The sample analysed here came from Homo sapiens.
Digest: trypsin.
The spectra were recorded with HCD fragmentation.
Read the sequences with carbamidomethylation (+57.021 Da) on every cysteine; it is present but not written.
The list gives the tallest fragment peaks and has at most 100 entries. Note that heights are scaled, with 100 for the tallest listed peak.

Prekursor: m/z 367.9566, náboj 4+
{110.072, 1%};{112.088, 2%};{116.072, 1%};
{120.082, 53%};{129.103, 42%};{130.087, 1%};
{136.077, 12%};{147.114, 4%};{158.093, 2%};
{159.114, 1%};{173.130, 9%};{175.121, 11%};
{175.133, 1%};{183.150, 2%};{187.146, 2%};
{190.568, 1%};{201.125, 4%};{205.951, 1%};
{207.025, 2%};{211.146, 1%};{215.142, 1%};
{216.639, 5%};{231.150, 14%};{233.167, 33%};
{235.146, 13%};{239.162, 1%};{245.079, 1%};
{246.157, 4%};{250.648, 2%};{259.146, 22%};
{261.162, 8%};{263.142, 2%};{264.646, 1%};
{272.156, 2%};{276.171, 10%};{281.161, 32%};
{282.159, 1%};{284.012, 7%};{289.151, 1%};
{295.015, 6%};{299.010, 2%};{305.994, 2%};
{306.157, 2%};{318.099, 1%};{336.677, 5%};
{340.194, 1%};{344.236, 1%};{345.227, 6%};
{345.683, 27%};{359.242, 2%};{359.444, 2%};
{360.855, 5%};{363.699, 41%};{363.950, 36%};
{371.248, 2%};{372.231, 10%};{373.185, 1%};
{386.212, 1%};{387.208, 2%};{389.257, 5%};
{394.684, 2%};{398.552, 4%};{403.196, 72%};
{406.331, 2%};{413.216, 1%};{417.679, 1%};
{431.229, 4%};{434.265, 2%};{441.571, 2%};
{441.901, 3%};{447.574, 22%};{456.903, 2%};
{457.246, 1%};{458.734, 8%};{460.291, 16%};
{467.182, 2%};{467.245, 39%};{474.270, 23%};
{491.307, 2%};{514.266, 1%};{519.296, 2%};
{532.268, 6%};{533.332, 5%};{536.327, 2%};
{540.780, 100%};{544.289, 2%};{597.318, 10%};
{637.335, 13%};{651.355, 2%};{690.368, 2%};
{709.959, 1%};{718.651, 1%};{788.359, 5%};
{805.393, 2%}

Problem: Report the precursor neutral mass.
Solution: 1467.797 Da, i.e. (m/z − 1.00728) × 4.

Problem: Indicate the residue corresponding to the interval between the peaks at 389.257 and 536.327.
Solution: gap=147.070; residue=phenylalanine (F); residue mass=147.068

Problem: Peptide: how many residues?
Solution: Residues: 11.

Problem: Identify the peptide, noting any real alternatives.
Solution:
1. KFIFKDEERTR [99%]

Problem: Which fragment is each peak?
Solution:
112.09 → imm. R-NH3
120.08 → imm. F
158.09 → y1-NH3
175.12 → y1
216.64 → y3++
233.17 → internal-FI-CO
245.08 → internal-DE
259.15 → b2-NH3
261.16 → internal-FI
272.16 → y4-H2O++
276.17 → b2
281.16 → y4++
336.68 → y5-H2O++
345.68 → y5++
360.86 → y8+++
363.70 → precursor-NH3++++
363.95 → precursor-NH3++++ M+1
371.25 → b3-H2O
372.23 → b3-NH3
389.26 → b3
394.68 → y6-NH3++
398.55 → b9+++
403.20 → y6++
447.57 → y10+++
458.73 → y7-NH3++
467.25 → y7++
519.30 → b4-NH3
532.27 → y8-NH3++
536.33 → b4
540.78 → y8++
544.29 → y4-NH3
597.32 → b9++
788.36 → y6-NH3
805.39 → y6

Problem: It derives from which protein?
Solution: Tribbles homolog 2 (TRIB2, Q92519), residues 180 to 190.

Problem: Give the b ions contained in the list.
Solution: b2, b3, b4 and b9.

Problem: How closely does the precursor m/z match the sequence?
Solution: Calc. m/z 367.9531, error +9.4 ppm.

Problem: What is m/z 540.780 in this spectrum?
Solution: The peak at m/z 540.780 is y8++: the last 8 residues (FKDEERTR), charge 2+.